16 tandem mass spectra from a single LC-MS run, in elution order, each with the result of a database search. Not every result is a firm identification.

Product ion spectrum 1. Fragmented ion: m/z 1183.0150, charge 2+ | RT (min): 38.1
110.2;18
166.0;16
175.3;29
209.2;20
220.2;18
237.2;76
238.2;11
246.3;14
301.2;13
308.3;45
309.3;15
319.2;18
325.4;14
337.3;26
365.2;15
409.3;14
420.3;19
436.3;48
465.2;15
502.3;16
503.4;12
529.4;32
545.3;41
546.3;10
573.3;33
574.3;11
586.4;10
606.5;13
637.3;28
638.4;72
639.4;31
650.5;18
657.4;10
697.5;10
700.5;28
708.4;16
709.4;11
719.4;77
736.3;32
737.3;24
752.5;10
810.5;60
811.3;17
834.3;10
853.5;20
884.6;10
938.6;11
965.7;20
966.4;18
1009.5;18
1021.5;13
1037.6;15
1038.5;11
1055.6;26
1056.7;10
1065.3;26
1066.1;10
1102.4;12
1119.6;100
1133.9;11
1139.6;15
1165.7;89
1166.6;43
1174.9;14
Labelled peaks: 175.3 [y1]; 246.3 [y2]; 409.3 [y3]; 638.4 [y5]; 810.5 [y7]; 1165.7 [y11]; 965.7 [y17^2]; 1065.3 [y19^2]; 237.2 [b2]; 308.3 [b3]; 436.3 [b4]; 573.3 [b5]; 736.3 [b6]; 719.4 [b6-NH3]; 209.2 [a2]; 545.3 [a5]; 708.4 [a6]; 110.2 [imm. H]; 574.3 [b5 iso1]; 639.4 [y5 iso1]; 811.3 [y7 iso1]; 1166.6 [y11 iso1]
Peptide: VHAQHYFSDDNGSD[-18.0106]GDKTYAR
Assignment confidence: 50%
Close rivals: VHAQHYFSDDNGS[-18.0106]DGDKTYAR 25%; VHAQHYFSD[-18.0106]DNGSDGDKTYAR 5%; VHAQHYFSDD[-18.0106]NGSDGDKTYAR 5%
Too few site-determining ions to place the modification firmly.

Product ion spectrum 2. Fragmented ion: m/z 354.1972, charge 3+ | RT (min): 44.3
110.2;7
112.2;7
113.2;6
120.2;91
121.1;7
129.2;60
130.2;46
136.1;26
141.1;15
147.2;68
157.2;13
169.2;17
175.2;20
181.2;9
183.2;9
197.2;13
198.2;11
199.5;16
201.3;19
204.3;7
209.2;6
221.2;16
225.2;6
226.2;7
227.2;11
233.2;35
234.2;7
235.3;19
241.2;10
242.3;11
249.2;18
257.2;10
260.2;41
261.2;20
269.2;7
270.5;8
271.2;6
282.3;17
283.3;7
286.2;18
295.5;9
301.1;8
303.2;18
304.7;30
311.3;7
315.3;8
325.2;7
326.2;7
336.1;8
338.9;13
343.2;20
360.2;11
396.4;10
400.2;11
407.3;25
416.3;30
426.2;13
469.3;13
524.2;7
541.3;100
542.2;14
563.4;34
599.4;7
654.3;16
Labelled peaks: 147.2 [y1]; 260.2 [y2]; 407.3 [y3]; 204.3 [y3^2]; 360.2 [y6^2]; 286.2 [b2]; 343.2 [b3]; 541.3 [b5]; 271.2 [b5^2]; 654.3 [b6]; 242.3 [y2-H2O]; 599.4 [y5-H2O]; 269.2 [b2-NH3]; 325.2 [b3-H2O]; 326.2 [b3-NH3]; 426.2 [b4-H2O]; 524.2 [b5-NH3]; 129.2 [a1]; 315.3 [a3]; 120.2 [imm. F]; 542.2 [b5 iso1]
Peptide: REGTD[-18.0106]LFLK
Assignment confidence: 65%
Close rivals: REGT[-18.0106]DLFLK 25%
Too few site-determining ions to place the modification firmly.

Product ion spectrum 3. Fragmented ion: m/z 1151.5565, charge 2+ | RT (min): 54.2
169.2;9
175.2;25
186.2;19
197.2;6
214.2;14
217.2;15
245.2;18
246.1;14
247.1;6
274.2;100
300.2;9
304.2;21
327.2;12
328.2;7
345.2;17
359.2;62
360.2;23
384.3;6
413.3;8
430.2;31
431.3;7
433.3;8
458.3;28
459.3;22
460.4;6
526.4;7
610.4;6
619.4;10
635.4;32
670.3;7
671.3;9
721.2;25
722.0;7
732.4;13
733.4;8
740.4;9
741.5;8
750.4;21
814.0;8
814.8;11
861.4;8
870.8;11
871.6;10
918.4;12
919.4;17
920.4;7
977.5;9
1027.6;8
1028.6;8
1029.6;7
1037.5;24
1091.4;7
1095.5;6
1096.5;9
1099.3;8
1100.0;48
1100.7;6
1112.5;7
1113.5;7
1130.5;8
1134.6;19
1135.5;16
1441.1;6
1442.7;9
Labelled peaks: 175.2 [y1]; 304.2 [y2]; 433.3 [y3]; 619.4 [y5]; 732.4 [y6]; 861.4 [y7]; 918.4 [y8]; 245.2 [b2]; 359.2 [b3]; 458.3 [b4]; 610.4 [b6-H2O]; 740.4 [b7-NH3]; 217.2 [a2]; 430.2 [a4]; 733.4 [y6 iso1]
Peptide: IMNVLGEPVDMK[+57.0215]GEIGEEER
Assignment confidence: 60%
Close rivals: IMNVLGEPVDM[+57.0215]KGEIGEEER 5%
Too few site-determining ions to place the modification firmly.

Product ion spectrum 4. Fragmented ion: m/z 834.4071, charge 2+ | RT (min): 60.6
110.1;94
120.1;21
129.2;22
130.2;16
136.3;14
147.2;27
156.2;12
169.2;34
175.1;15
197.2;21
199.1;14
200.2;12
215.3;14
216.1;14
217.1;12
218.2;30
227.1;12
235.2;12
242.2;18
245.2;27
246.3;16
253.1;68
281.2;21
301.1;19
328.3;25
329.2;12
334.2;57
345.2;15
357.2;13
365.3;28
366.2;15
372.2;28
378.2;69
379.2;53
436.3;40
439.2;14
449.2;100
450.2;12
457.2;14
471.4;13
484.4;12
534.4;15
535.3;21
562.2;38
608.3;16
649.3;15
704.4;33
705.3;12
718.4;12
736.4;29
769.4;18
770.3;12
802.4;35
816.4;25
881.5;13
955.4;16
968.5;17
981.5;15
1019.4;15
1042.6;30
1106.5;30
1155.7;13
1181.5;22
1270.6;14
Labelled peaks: 147.2 [y1]; 218.2 [y2]; 365.3 [y3]; 436.3 [y4]; 535.3 [y5]; 769.4 [y7]; 1019.4 [y9]; 1106.5 [y10]; 197.2 [b2]; 334.2 [b3]; 449.2 [b4]; 562.2 [b5]; 649.3 [b6]; 736.4 [b7]; 129.2 [y1-H2O]; 718.4 [b7-H2O]; 881.5 [b8-H2O]; 968.5 [b9-H2O]; 169.2 [a2]; 110.1 [imm. H]; 120.1 [imm. F]; 450.2 [b4 iso1]; 770.3 [y7 iso1]
Peptide: [+26.0157]-VAHDISSYSFVAM[+15.9949]AK
Assignment confidence: 90%

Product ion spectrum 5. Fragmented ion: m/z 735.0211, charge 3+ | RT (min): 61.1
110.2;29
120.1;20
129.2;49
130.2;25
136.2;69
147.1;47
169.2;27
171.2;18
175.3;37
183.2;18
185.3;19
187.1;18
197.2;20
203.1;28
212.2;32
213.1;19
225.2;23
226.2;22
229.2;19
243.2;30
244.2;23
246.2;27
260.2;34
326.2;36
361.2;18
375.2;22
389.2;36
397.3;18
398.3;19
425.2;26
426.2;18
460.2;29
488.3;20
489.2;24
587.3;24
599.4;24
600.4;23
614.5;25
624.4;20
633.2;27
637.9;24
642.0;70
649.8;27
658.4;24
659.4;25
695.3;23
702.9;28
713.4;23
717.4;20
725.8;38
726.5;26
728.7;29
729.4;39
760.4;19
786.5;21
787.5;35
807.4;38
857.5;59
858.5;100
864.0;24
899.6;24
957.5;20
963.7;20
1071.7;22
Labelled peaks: 147.1 [y1]; 260.2 [y2]; 389.2 [y3]; 760.4 [y7]; 637.9 [y11^2]; 695.3 [y12^2]; 864.0 [y15^2]; 243.2 [b2]; 129.2 [y1-H2O]; 225.2 [b2-H2O]; 460.2 [b4-NH3]; 659.4 [b6-H2O]; 713.4 [b12-H2O^2]; 807.4 [y14^2 or b14^2]; 729.4 [p-H2O^3]; 110.2 [imm. H]; 136.2 [imm. Y]
Peptide: QNYALSHN[+0.9840]GRWDLGNSELK
Assignment confidence: 95%

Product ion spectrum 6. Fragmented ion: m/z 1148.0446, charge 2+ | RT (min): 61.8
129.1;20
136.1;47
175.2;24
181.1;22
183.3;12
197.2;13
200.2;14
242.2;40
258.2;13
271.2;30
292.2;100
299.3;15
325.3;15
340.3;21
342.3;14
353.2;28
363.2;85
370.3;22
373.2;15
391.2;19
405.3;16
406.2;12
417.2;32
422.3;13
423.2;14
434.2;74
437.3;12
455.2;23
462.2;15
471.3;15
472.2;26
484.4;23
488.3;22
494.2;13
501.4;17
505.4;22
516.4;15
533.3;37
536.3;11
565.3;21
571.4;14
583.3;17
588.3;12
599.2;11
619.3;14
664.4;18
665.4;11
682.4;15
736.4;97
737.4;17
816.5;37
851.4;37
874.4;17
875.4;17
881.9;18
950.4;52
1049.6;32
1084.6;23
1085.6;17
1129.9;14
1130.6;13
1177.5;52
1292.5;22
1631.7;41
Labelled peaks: 175.2 [y1]; 494.2 [y4]; 665.4 [y6]; 736.4 [y7]; 851.4 [y8]; 950.4 [y9]; 1049.6 [y10]; 1177.5 [y12]; 1292.5 [y13]; 1631.7 [y16]; 816.5 [y16^2]; 881.9 [y17^2]; 292.2 [b2]; 363.2 [b3]; 434.2 [b4]; 533.3 [b5]; 664.4 [b6]; 874.4 [b8]; 340.3 [y3-NH3]; 417.2 [b4-NH3]; 516.4 [b5-NH3]; 505.4 [a5]; 737.4 [y7 iso1]
Peptide: YQAAVMPLEDGAVVDANGHAQ[-17.0265]R
Assignment confidence: 55%
Close rivals: YQAAVMPLEDGAVVDAN[-17.0265]GHAQR 15%
Too few site-determining ions to place the modification firmly.

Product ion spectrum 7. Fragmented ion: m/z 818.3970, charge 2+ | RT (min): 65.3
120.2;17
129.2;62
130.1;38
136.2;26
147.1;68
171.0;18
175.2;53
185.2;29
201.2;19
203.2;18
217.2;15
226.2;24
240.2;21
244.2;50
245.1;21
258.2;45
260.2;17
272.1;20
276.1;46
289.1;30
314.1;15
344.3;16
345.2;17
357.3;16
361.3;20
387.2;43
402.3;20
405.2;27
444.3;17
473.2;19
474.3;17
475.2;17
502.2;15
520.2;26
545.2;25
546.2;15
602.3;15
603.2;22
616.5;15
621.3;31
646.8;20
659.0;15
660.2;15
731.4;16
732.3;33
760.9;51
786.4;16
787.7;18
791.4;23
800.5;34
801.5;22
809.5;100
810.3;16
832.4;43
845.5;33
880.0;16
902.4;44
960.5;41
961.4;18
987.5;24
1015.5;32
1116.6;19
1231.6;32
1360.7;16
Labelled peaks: 147.1 [y1]; 276.1 [y2]; 405.2 [y3]; 520.2 [y4]; 621.3 [y5]; 791.4 [y7]; 760.9 [y12^2]; 272.1 [b2]; 603.2 [b4]; 732.3 [b5]; 845.5 [b6]; 902.4 [b7]; 1015.5 [b8]; 1116.6 [b9]; 1231.6 [b10]; 616.5 [b10^2]; 1360.7 [b11]; 129.2 [y1-H2O]; 258.2 [y2-H2O]; 502.2 [y4-H2O]; 473.2 [b3-NH3]; 244.2 [a2]; 987.5 [a8]; 387.2 [y3-H2O or y7-H2O^2]; 809.5 [p-H2O^2]
Peptide: DRW[+31.9898]LELGLTDEEK
Assignment confidence: 90%

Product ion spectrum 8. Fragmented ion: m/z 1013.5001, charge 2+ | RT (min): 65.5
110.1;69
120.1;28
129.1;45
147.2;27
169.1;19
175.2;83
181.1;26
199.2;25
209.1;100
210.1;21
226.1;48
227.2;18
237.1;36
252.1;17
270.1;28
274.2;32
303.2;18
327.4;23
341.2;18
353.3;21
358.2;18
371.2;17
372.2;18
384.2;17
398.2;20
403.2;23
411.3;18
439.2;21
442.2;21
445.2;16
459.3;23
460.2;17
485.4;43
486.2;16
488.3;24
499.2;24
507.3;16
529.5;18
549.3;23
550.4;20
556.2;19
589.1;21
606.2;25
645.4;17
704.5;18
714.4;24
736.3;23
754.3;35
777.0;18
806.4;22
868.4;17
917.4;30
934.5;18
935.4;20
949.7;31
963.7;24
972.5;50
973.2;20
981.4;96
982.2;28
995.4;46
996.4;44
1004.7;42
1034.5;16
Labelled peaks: 175.2 [y1]; 274.2 [y2]; 459.3 [y4]; 606.2 [y5]; 806.4 [y7]; 934.5 [y8]; 226.1 [b2]; 327.4 [b3]; 398.2 [b4]; 499.2 [b5]; 384.2 [y3-H2O]; 442.2 [y4-NH3]; 209.1 [b2-NH3]; 120.1 [imm. F]
Peptide: KPTATM[+15.9949]ADC[+57.0215]VQSLFGQVR as its M+1 isotope
Assignment confidence: 99%

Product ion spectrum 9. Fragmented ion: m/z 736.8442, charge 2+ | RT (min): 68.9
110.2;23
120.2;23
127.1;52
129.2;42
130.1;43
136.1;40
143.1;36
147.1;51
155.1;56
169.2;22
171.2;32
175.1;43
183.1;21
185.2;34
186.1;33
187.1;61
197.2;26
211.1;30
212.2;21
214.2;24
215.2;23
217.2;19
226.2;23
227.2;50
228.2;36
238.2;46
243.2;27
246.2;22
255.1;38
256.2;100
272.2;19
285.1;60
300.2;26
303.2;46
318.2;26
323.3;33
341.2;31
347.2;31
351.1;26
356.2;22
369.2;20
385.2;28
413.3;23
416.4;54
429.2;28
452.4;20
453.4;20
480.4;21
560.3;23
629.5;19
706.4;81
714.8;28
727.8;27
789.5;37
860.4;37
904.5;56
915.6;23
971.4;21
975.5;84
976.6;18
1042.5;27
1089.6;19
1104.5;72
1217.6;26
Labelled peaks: 147.1 [y1]; 347.2 [y3]; 187.1 [b2]; 318.2 [b3]; 129.2 [y1-H2O]; 169.2 [b2-H2O]; 300.2 [b3-H2O]; 413.3 [b4-H2O]; 136.1 [imm. Y]
Peptide: EGMLAYSEMIAEK as its M+1 isotope
Assignment confidence: 25%

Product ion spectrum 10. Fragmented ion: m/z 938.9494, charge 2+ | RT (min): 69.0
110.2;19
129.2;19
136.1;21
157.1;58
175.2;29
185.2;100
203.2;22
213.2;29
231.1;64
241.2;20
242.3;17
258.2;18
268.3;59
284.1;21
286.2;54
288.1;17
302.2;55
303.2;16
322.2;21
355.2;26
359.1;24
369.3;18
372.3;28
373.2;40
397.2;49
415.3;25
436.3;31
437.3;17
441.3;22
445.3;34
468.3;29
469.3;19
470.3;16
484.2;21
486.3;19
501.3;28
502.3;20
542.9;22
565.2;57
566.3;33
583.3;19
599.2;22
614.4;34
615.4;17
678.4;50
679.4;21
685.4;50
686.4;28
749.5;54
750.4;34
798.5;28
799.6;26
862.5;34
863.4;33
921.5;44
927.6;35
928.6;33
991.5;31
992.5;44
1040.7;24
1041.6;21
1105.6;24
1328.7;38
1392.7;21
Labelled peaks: 175.2 [y1]; 322.2 [y2]; 566.3 [y4]; 679.4 [y5]; 750.4 [y6]; 992.5 [y8]; 1105.6 [y9]; 185.2 [b2]; 286.2 [b3]; 415.3 [b4]; 486.3 [b5]; 268.3 [b3-H2O]; 397.2 [b4-H2O]; 468.3 [b5-H2O]; 583.3 [b6-NH3]; 258.2 [a3]; 157.1 [a2 or y1-H2O]
Peptide: ALTEANGDIELAIEN[+0.9840]M[+15.9949]R
Assignment confidence: 35%
Close rivals: ALTEAN[+0.9840]GDIELAIENM[+15.9949]R 35%
Too few site-determining ions to place the modification firmly.

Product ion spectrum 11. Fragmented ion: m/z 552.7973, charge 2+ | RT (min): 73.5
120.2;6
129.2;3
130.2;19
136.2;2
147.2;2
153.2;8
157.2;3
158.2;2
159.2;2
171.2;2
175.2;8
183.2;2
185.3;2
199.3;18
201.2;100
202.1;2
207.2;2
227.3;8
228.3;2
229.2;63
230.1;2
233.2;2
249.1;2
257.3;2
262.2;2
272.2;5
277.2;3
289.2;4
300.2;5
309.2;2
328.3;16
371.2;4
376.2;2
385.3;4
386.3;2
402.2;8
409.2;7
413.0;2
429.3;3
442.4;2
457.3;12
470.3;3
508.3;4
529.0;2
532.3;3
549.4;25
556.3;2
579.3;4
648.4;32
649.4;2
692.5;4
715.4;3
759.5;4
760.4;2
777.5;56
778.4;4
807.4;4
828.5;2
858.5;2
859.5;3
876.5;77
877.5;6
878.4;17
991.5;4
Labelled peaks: 175.2 [y1]; 289.2 [y2]; 402.2 [y3]; 549.4 [y4]; 648.4 [y5]; 777.5 [y6]; 876.5 [y7]; 229.2 [b2]; 328.3 [b3]; 457.3 [b4]; 556.3 [b5]; 157.2 [y1-H2O]; 272.2 [y2-NH3]; 385.3 [y3-NH3]; 532.3 [y4-NH3]; 759.5 [y6-H2O]; 859.5 [y7-NH3]; 201.2 [a2]; 300.2 [a3]; 429.3 [a4]; 120.2 [imm. F]; 649.4 [y5 iso1]; 778.4 [y6 iso1]; 877.5 [y7 iso1]
Peptide: [+26.0157]-AMVEVFLNR
Assignment confidence: 85%

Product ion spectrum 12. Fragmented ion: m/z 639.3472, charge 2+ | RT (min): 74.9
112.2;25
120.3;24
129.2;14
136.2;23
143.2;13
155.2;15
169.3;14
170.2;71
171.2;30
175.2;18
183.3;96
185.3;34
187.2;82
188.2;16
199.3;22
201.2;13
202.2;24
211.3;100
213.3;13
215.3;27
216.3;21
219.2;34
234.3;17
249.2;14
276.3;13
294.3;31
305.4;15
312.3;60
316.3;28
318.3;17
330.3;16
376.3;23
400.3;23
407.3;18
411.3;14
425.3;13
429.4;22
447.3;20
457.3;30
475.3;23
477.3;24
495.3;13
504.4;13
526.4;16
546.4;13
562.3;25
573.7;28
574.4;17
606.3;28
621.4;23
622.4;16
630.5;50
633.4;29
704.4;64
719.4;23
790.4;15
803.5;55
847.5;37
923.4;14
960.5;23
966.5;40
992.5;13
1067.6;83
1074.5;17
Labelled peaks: 234.3 [y2]; 305.4 [y3]; 376.3 [y4]; 562.3 [y5]; 633.4 [y6]; 704.4 [y7]; 803.5 [y8]; 966.5 [y9]; 1067.6 [y10]; 211.3 [b2]; 312.3 [b3]; 475.3 [b4]; 574.4 [b5]; 129.2 [y1-H2O]; 294.3 [b3-H2O]; 457.3 [b4-H2O]; 112.2 [a1]; 183.3 [a2]; 447.3 [a4]; 546.4 [a5]; 630.5 [p-H2O^2]; 136.2 [imm. Y]
Peptide: [+26.0157]-IATYVAAWAASK
Assignment confidence: 85%

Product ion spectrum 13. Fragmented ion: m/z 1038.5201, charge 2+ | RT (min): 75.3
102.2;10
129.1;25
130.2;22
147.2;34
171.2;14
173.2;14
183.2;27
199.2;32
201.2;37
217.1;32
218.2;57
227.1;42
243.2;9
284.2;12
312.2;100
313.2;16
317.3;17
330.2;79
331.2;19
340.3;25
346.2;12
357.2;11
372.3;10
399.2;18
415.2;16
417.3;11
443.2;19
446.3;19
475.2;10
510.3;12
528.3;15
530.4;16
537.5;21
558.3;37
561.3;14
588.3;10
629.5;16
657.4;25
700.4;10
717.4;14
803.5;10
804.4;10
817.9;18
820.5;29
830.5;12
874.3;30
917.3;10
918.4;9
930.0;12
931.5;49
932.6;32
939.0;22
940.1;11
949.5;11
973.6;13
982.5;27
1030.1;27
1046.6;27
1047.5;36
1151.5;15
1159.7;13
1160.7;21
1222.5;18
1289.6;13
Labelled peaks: 147.2 [y1]; 218.2 [y2]; 317.3 [y3]; 446.3 [y4]; 561.3 [y5]; 717.4 [y6]; 830.5 [y7]; 931.5 [y8]; 1046.6 [y9]; 1159.7 [y10]; 201.2 [b2]; 330.2 [b3]; 443.2 [b4]; 530.4 [b5]; 917.3 [b8]; 129.1 [y1-H2O]; 183.2 [b2-H2O]; 312.2 [b3-H2O]; 173.2 [a2]; 415.2 [a4]; 700.4 [y6-NH3 or y12-H2O^2]; 932.6 [y8 iso1]
Peptide: ISELSEEQ[+0.9840]IDTLRDEVAK
Assignment confidence: 95%

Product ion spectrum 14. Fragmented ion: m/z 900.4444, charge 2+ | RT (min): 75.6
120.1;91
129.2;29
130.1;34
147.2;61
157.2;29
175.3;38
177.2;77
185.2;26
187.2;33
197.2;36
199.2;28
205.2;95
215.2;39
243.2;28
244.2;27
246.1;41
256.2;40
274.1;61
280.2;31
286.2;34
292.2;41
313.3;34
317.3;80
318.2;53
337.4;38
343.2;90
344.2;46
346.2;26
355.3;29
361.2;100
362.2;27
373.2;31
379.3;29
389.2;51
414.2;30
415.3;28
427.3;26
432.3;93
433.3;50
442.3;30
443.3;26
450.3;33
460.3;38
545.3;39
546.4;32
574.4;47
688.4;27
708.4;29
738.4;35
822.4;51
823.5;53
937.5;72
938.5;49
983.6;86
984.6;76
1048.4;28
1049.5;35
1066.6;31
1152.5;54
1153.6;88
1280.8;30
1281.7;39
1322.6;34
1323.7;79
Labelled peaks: 147.2 [y1]; 317.3 [y3]; 432.3 [y4]; 545.3 [y5]; 708.4 [y6]; 822.4 [y7]; 937.5 [y8]; 1152.5 [y10]; 1322.6 [y12]; 205.2 [b2]; 292.2 [b3]; 379.3 [b4]; 129.2 [y1-H2O]; 243.2 [y2-NH3]; 414.2 [y4-H2O]; 187.2 [b2-H2O]; 274.1 [b3-H2O]; 361.2 [b4-H2O]; 460.3 [b5-H2O]; 177.2 [a2]; 450.3 [a5]; 120.1 [imm. F]; 362.2 [b4-H2O iso1]; 938.5 [y8 iso1]
Peptide: GFSSVGLSQN[+0.9840]NYLDGLK
Assignment confidence: 70%
Close rivals: GFSSVGLSQNN[+0.9840]YLDGLK 30%
Too few site-determining ions to place the modification firmly.

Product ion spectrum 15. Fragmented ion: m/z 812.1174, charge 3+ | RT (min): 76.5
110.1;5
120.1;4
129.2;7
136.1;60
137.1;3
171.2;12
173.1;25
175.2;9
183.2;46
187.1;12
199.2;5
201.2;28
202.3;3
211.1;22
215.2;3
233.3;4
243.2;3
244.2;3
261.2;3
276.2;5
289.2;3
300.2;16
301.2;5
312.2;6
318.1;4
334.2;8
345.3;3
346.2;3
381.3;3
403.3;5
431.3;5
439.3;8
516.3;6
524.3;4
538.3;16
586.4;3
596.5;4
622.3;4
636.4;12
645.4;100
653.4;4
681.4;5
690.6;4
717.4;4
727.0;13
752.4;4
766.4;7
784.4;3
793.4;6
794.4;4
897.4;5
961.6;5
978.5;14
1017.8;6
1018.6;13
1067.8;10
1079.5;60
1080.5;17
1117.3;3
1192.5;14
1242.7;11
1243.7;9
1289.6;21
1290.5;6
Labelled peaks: 175.2 [y1]; 345.3 [y3]; 961.6 [y9]; 1242.7 [y12]; 690.6 [y13^2]; 1067.8 [y21^2]; 1117.3 [y22^2]; 201.2 [b2]; 300.2 [b3]; 596.5 [b12^2]; 183.2 [b2-H2O]; 381.3 [b4-H2O]; 173.1 [a2 or y3^2]; 110.1 [imm. H]; 120.1 [imm. F]; 1243.7 [y12 iso1]
Peptide: TVVVGNAAQTLHPIAGQGFNLGLR as its M+1 isotope
Assignment confidence: 70%

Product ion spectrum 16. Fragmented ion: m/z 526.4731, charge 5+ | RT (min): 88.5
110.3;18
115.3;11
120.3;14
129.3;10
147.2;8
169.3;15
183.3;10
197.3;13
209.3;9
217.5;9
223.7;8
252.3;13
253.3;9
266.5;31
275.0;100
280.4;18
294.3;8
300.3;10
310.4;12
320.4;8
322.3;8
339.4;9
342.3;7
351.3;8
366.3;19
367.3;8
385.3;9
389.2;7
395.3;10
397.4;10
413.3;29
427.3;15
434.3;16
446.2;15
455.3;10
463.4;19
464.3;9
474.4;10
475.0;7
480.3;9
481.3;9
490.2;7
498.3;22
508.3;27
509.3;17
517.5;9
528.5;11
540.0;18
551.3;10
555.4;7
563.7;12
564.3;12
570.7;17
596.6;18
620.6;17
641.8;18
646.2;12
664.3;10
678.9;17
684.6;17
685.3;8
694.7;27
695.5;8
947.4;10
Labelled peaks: 147.2 [y1]; 294.3 [y2]; 555.4 [y4]; 397.4 [y6^2]; 947.4 [y8]; 540.0 [y9^2]; 596.6 [y10^2]; 646.2 [y11^2]; 694.7 [y12^2]; 570.7 [y15^3]; 115.3 [b2]; 252.3 [b3]; 366.3 [b4]; 463.4 [b5]; 528.5 [b11^2]; 620.6 [b13^2]; 129.3 [y1-H2O]; 110.3 [imm. H]; 120.3 [imm. F]
Peptide: GGHNPLEAAAHAIPVLMGPHTFNFK as its M+2 isotope
Assignment confidence: 95%

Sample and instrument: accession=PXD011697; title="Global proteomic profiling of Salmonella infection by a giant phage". Sampled organism(s): Salmonella phage SPN3US. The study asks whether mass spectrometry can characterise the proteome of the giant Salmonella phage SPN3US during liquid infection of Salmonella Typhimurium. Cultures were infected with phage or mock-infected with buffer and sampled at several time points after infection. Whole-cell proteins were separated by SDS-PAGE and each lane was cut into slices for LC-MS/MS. Experimental condition: material: cells; medium: M9CA medium with glucose. The sample was digested using trypsin. Source instrument: Orbitrap Fusion Lumos. Fragment masses are of low resolution, good to about 0.5 m/z.